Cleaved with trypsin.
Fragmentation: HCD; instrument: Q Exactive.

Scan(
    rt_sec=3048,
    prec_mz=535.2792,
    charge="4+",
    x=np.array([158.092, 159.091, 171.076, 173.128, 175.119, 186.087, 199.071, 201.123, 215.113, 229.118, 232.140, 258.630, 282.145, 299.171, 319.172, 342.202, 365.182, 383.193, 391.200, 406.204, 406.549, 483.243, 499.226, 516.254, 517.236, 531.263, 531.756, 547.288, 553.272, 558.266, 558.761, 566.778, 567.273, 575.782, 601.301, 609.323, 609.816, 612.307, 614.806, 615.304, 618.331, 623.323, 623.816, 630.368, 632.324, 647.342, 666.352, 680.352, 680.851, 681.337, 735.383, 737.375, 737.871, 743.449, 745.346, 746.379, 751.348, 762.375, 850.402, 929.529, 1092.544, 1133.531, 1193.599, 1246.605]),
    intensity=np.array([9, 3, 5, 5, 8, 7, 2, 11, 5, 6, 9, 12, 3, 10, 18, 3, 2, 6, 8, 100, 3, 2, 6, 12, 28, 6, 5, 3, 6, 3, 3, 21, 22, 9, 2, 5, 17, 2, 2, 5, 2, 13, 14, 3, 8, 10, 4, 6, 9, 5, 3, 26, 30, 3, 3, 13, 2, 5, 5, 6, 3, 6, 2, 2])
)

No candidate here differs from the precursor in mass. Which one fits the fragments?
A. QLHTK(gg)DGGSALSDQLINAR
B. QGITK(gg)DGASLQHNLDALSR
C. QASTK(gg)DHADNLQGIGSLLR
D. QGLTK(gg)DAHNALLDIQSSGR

QGLTK(gg)DAHNALLDIQSSGR, labeled D. Series b and y, matched ions: 1 for A, 3 for B, 2 for C and 12 for D.

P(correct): 99%
Annotation:
| m/z | ion |
|---|---|
| 175.119 | y(1) |
| 232.140 | y(2) |
| 319.172 | y(3) |
| 406.204 | y(4) |
| 647.342 | y(6) |
| 762.375 | y(7) |
| 186.087 | b(2) |
| 299.171 | b(3) |
| 483.243 | b(8)^2 |
| 575.782 | b(10)^2 |
| 632.324 | b(11)^2 |
| 746.379 | b(13)^2 |
| 215.113 | y(2)-17 |
| 516.254 | y(5)-18 |
| 517.236 | y(5)-17 |
| 258.630 | y(5)-18^2 |
| 745.346 | y(7)-17 |
| 282.145 | b(3)-17 |
| 383.193 | b(4)-17 |
| 531.263 | b(9)-18^2 |
| 531.756 | b(9)-17^2 |
| 1133.531 | b(10)-17 |
| 566.778 | b(10)-18^2 |
| 567.273 | b(10)-17^2 |
| 1246.605 | b(11)-17 |
| 623.323 | b(11)-18^2 |
| 623.816 | b(11)-17^2 |
| 680.352 | b(12)-17^2 |
| 737.375 | b(13)-18^2 |
| 737.871 | b(13)-17^2 |
| 158.092 | a(2) |
| 201.123 | int(LD-28) |
| 229.118 | int(LD) |
| 342.202 | int(LLD) |
| 680.851 | b(12)-17^2 M+1 |